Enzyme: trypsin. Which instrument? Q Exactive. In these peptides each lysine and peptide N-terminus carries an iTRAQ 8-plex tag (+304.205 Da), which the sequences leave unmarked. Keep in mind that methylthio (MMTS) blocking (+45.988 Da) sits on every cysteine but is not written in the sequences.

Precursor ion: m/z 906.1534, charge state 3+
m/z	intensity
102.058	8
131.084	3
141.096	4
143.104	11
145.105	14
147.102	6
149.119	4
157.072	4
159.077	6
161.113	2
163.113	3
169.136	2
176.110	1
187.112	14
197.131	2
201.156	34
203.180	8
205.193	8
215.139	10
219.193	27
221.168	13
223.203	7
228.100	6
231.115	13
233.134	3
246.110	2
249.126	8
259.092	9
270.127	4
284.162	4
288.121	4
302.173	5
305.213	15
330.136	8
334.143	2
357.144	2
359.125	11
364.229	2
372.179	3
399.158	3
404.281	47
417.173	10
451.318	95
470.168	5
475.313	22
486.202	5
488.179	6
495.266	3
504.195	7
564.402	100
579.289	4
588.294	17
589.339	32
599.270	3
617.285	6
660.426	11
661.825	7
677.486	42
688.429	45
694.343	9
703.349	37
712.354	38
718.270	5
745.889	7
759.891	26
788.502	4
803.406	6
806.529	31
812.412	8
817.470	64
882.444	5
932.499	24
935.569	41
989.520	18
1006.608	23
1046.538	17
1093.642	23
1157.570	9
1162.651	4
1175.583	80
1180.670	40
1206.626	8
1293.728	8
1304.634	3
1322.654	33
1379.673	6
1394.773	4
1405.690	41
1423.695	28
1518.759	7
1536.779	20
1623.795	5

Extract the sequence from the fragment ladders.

Precursor at m/z 906.1534 and 3+, hence neutral mass 2715.438 Da.

y ladder as read from the C-terminus, with water plus a proton (19.018) as the base:
y1 451.318: +432.300 = K(+304.21)
y2 564.402: +113.084 = L/I
y3 677.486: +113.084 = L/I
y4 806.529: +129.043 = E
y5 935.569: +129.040 = E
y6 1006.608: +71.039 = A
y7 1093.642: +87.034 = S
y8 1180.670: +87.028 = S
Last y ion to whole peptide (MH+): 1535.78 = an unresolved gap

Here is the b series, read from the N-terminus and starting from a proton (1.007):
b1 404.281: +403.274 = V with the terminal +304.21
b2 475.313: +71.032 = A
b4 688.429: +213.116 = a gap consistent with G + R, or N + V
b5 817.470: +129.041 = E
b6 932.499: +115.029 = a mass that would fit D
b7 989.520: +57.021 = G
b8 1046.538: +57.018 = G
b9 1175.583: +129.045 = E
b10 1322.654: +147.071 = F
b11 1423.695: +101.041 = T
b12 1536.779: +113.084 = L/I

What the steps support is VA[gap 213.116]E[gap 115.029]GGEFTLSSAEELLK; they leave the rest open. L = Leu or Ile.

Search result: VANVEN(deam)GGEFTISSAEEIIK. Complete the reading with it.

Gap 213.116 -> NV (213.111)
Gap 115.029 -> N(deam) (115.027)
Calculated mass 2715.443 Da; observed 2715.438 Da.

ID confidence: 99%
Fragment assignments: y1 at 451.318; y2 at 564.402; y3 at 677.486; y4 at 806.529; y5 at 935.569; y6 at 1006.608; y7 at 1093.642; y8 at 1180.670; b1 at 404.281; b2 at 475.313; b4 at 688.429; b5 at 817.470; b6 at 932.499; b7 at 989.520; b8 at 1046.538; b9 at 1175.583; b10 at 1322.654; b11 at 1423.695; b12 at 1536.779; y8-H2O at 1162.651; b9-H2O at 1157.570; b10-H2O at 1304.634; b11-H2O at 1405.690; b12-H2O at 1518.759; int. SA at 159.077; int. TI at 215.139; int. SSA-H2O at 228.100; int. SSA at 246.110; int. EE at 259.092; int. SAE at 288.121; int. EEI at 372.179; intact tag at 305.213